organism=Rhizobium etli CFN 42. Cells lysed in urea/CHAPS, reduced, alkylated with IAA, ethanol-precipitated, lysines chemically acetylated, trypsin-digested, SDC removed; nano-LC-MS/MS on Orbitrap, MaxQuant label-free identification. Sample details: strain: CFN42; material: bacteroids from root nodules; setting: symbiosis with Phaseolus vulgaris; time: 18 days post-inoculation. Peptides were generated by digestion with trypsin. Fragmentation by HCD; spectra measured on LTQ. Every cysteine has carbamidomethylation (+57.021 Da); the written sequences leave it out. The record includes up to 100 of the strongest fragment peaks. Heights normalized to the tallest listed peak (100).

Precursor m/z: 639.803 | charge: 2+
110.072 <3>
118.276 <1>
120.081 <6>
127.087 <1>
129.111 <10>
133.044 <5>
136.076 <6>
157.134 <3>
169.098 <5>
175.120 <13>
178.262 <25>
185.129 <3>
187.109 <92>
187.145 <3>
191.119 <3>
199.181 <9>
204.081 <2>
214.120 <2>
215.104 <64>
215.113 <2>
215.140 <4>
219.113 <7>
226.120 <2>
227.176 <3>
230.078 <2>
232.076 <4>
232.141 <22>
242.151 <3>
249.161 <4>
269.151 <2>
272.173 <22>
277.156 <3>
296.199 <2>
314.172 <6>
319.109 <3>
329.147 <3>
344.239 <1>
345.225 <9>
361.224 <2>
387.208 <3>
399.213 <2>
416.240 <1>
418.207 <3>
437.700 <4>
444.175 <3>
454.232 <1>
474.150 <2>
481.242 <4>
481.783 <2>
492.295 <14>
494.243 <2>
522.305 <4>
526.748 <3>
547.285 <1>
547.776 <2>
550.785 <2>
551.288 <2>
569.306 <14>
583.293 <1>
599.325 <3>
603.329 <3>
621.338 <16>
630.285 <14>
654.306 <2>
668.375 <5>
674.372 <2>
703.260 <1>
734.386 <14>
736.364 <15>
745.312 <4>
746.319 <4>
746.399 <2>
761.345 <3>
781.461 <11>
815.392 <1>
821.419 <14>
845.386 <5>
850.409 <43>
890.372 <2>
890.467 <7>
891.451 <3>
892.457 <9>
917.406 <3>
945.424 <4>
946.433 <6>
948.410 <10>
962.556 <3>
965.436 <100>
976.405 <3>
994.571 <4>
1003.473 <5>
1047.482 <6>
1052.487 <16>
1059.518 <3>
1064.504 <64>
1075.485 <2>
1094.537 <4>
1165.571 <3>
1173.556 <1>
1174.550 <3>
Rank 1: DVVDNDEFIGR
Assignment confidence: very strong
Other contenders: n/a
Mods: none | Molecular formula: C54H83N15O21 | Calculated monoisotopic mass: 1277.5888 Da | Explained intensity: 57% | Backbone bonds with an ion: 9 of 10 | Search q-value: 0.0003 | Species: Rhizobium etli | Order not shown by the fragments: D1-V2
Peaks accounted for:
120.081,immonium F
175.120,y1
187.109,a2
215.104,b2
215.113,y2-NH3
230.078,internal-DN
232.141,y2
314.172,b3
329.147,internal-VDN
345.225,y3
444.175,internal-VDND
474.150,internal-DNDE
492.295,y4
603.329,y5-H2O
621.338,y5
736.364,y6
850.409,y7
948.410,y8-NH3
965.436,y8
1064.504,y9
Likely interfering peptide: LLCASPDYLAR (2+), giving b2 227.176, b3 387.208, y4 522.305, y6 734.386, y7 821.419, y8 892.457, y9 1052.487, y10 1165.571